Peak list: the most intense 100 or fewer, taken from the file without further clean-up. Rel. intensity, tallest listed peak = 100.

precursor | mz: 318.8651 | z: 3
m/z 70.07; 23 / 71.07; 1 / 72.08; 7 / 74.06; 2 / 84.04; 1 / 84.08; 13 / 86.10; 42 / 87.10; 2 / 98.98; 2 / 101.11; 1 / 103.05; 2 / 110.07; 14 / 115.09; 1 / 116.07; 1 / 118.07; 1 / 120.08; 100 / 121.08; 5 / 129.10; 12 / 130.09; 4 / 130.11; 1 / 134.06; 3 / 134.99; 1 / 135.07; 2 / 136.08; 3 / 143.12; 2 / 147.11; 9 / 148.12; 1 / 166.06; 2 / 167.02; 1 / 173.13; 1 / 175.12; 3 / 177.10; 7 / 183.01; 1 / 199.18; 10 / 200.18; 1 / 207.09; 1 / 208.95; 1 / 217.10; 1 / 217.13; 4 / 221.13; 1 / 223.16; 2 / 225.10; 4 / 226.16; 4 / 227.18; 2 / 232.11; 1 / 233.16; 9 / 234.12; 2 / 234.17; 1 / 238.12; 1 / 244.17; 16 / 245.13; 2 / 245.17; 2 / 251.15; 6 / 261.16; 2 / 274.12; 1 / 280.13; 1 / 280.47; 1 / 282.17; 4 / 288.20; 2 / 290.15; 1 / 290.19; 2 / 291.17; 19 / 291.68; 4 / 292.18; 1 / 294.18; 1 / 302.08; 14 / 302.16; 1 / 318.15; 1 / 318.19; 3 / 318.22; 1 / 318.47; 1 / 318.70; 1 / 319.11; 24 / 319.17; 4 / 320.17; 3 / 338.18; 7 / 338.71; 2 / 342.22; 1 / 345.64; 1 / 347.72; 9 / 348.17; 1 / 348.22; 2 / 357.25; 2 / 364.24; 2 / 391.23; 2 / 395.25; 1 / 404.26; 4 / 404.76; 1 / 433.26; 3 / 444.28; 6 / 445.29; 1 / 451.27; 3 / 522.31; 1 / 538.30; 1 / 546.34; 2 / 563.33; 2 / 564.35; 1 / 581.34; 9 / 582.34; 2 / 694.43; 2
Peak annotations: 147.11 y1, 74.06 y1 2+, 244.17 y2, 357.25 y3, 444.28 y4, 581.34 y5, 291.17 y5 2+, 694.43 y6, 347.72 y6 2+, 404.26 y7 2+, 261.16 b2, 129.10 y1-H2O, 130.09 y1-NH3, 226.16 y2-H2O, 563.33 y5-H2O, 282.17 y5-H2O 2+, 338.71 y6-H2O 2+, 395.25 y7-H2O 2+, 233.16 a2, 199.18 LL-CO internal, 207.09 HS-H2O internal, 223.16 LH-CO internal, 225.10 HS internal, 227.18 LL internal, 251.15 LH internal, 320.17 LHS-H2O internal, 338.18 LHS internal, 364.24 LLH internal, 451.27 LLHS internal, 70.07 Imm-P, 84.08 Imm-K-NH3, 86.10 Imm-L/I, 101.11 Imm-K, 110.07 Imm-H, 120.08 Imm-F, 71.07 Imm-P isotope, 87.10 Imm-L/I isotope, 121.08 Imm-F isotope, 130.11 y1-H2O isotope, 148.12 y1 isotope, 200.18 LL-CO internal isotope, 234.17 a2 isotope, 245.17 y2 isotope, 291.68 y5 2+ isotope, 292.18 y5 2+ 2nd isotope, 348.22 y6 2+ isotope, 404.76 y7 2+ isotope, 445.29 y4 isotope, 582.34 y5 isotope
Likeliest peptide: FLLHSLPK
Assignment confidence: 99%
Not ruled out: none
PTMs: none
Mass error: +3.8 ppm
Intensity explained: 75%
Backbone bonds with an ion: 7 of 7
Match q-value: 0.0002
From protein: Intraflagellar transport protein 122 homolog (IFT122, Q9HBG6)
Location: 980-987
Measured neutral mass: 953.573 Da
Residues the ladder does not order: none

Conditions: Species: Homo sapiens. Experimental condition: material: anti-Flag immunoprecipitate from whole-cell lysate; extract: Flag affinity pull-down, SDS-PAGE gel bands. The proteins had been digested by trypsin. Data were collected with HCD fragmentation on Q Exactive HF.